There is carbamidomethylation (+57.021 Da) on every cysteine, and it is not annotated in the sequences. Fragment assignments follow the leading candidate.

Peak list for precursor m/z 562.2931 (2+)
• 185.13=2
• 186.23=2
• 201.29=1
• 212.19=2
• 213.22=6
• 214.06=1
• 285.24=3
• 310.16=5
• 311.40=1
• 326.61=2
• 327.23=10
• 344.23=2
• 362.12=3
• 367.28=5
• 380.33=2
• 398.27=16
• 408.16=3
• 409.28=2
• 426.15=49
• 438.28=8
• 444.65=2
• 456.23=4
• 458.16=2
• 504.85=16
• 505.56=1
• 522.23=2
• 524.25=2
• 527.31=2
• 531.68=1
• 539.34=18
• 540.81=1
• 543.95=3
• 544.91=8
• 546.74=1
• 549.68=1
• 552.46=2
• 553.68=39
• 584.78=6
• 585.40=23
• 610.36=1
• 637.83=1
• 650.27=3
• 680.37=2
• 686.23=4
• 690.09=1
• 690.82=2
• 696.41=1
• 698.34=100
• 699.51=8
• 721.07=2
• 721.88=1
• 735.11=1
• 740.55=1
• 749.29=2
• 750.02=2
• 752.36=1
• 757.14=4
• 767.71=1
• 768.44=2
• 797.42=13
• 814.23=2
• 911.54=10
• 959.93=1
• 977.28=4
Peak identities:
367.28: y_3
438.28: y_4
585.40: y_5
698.34: y_6
797.42: y_7
911.54: y_8
456.23: y_8²⁺
504.85: y_9²⁺
213.22: b_2
327.23: b_3
426.15: b_4
539.34: b_5
686.23: b_6
814.23: b_8
680.37: y_6-H2O
408.16: b_4-H2O
398.27: a_4
553.68: prec-H2O²⁺
699.51: y_6+i
Assignment: DPNVLFAGYK
Reliability: 99%
Mods: none | Precursor error: +0.6 ppm | Share of listed intensity explained: 78% | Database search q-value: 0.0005 | Neutral mass: 1122.572 Da | Order taken from the database: Y9-K10

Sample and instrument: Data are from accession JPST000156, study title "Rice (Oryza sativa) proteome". The origin of the sample is Oryza sativa. Proteins were subjected to digestion with trypsin. Mass spectrometer used: LTQ Orbitrap. The fragment scans are low resolution (about ±0.5 m/z).